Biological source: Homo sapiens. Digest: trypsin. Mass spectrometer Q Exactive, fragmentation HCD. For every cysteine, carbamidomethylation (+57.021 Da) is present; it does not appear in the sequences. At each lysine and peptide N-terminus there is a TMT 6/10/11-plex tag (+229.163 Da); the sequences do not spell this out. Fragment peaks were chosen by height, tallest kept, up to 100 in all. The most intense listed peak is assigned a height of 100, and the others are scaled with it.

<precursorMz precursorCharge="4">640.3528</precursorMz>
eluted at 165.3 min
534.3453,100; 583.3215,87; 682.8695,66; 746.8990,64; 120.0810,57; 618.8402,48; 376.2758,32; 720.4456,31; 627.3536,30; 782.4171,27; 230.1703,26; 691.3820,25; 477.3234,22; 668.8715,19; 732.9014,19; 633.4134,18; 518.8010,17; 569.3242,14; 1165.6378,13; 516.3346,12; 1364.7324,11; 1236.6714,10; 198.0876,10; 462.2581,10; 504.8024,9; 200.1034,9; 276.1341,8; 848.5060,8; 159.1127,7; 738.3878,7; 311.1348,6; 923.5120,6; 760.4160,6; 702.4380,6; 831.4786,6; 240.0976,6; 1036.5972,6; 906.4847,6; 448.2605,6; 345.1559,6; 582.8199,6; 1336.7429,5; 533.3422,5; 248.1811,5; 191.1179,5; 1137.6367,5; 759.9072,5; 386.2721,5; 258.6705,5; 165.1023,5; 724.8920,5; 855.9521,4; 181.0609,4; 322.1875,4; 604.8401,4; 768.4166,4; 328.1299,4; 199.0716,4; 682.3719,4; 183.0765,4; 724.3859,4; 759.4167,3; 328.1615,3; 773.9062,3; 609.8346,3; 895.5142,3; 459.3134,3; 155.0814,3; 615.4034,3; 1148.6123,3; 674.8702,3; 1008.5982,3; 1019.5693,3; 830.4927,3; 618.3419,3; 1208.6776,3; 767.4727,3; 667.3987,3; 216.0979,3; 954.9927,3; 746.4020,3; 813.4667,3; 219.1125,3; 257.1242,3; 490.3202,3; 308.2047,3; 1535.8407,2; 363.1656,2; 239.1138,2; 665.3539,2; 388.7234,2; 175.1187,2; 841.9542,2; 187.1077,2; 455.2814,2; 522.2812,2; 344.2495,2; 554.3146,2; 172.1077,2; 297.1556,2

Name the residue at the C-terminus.
The residue is lysine (K).

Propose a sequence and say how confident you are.
RWFGFLEAQQAFQSVGTK - very strong

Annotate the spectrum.
120.0810 -> imm F | 159.1127 -> int SV-28 | 172.1077 -> int AQ-28 | 187.1077 -> int SV | 191.1179 -> int AF-28 | 198.0876 -> int QS-18 | 200.1034 -> int AQ | 216.0979 -> int QS | 219.1125 -> int AF | 230.1703 -> whole tag | 257.1242 -> int QQ | 258.6705 -> y3-18(2+) | 276.1341 -> int FQ | 308.2047 -> y4-18(2+) | 328.1615 -> int AQQ | 345.1559 -> int FQS-18 | 363.1656 -> int FQS | 376.2758 -> y1 | 386.2721 -> b1 | 388.7234 -> b4(2+) | 459.3134 -> y2-18 | 462.2581 -> b5(2+) | 477.3234 -> y2 | 516.3346 -> y3-18 | 518.8010 -> b6(2+) | 534.3453 -> y3 | 583.3215 -> b7(2+) | 609.8346 -> b8-18(2+) | 615.4034 -> y4-18 | 618.8402 -> b8(2+) | 633.4134 -> y4 | 682.8695 -> b9(2+) | 702.4380 -> y5-18 | 720.4456 -> y5 | 738.3878 -> b10-17(2+) | 746.8990 -> b10(2+) | 759.4167 -> b4-17 | 773.9062 -> b11-17(2+) | 782.4171 -> b11(2+) | 830.4927 -> y6-18 | 831.4786 -> y6-17 | 848.5060 -> y6 | 855.9521 -> b12(2+) | 895.5142 -> a5 | 906.4847 -> b5-17 | 923.5120 -> b5 | 954.9927 -> b14-17(2+) | 1008.5982 -> a6 | 1019.5693 -> b6-17 | 1036.5972 -> b6 | 1137.6367 -> a7 | 1148.6123 -> b7-17 | 1165.6378 -> b7 | 1208.6776 -> a8 | 1236.6714 -> b8 | 1336.7429 -> a9 | 1364.7324 -> b9

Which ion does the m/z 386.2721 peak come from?
The ion observed at m/z 386.2721 is b1. It represents the first residue (R), charge 1+.

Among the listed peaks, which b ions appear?
b1, b4, b5, b6, b7, b8, b9, b10, b11 and b12.